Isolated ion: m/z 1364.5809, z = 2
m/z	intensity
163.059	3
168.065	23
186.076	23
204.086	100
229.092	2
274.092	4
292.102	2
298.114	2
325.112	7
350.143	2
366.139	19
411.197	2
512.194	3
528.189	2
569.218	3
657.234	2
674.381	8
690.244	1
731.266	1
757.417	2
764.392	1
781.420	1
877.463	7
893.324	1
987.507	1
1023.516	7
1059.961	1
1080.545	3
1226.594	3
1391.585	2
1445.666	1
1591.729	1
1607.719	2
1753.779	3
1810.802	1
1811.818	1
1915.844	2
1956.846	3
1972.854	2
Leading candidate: not identified
Precursor neutral mass: 2727.147 Da

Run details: The peptides result from digestion with trypsin. Frag. method: HCD.